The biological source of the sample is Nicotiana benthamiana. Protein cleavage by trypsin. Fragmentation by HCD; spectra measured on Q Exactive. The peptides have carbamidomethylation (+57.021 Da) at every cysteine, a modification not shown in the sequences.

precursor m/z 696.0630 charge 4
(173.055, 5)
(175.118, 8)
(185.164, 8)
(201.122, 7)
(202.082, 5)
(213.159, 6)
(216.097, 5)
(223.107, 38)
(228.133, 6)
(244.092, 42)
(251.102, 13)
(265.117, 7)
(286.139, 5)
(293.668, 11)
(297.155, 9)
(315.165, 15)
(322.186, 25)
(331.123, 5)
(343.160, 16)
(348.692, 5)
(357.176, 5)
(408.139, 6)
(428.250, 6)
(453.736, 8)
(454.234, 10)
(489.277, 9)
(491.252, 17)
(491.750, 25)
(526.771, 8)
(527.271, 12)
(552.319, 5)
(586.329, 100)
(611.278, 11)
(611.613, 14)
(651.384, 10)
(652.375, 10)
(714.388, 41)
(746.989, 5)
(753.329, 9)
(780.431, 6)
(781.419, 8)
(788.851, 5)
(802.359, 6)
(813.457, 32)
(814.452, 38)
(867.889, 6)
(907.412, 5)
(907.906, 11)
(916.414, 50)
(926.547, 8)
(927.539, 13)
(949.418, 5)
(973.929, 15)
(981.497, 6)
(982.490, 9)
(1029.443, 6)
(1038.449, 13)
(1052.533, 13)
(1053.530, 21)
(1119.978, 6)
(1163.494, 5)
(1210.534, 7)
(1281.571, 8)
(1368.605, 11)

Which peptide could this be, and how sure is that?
{"GDAVLSYEDPSAAHSAGGFFNNHDFR": "99%"}

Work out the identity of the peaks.
916.414 y17²⁺, 244.092 b3, 322.186 y2, 343.160 b4, 973.929 y18²⁺, 315.165 a4, 611.613 y17³⁺+i, 1038.449 y19²⁺, 611.278 y17³⁺, 1368.605 y12, 907.906 b19-H2O²⁺, 753.329 y13²⁺, 175.118 y1, 1281.571 y11, 1210.534 y10, 408.139 internal YED, 1029.443 b10-H2O, 1119.978 y20²⁺, 802.359 y6, 867.889 y16²⁺, 949.418 y7, 788.851 y14²⁺, 1163.494 y21²⁺, 907.412 y17-H2O²⁺, 173.055 b2, 286.139 internal DAV, 746.989 y20³⁺, 216.097 a3

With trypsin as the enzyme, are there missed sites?
Count: 0.

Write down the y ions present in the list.
y1, y2, y6, y7, y10, y11, y12, y13, y14, y16, y17, y18, y19, y20 and y21.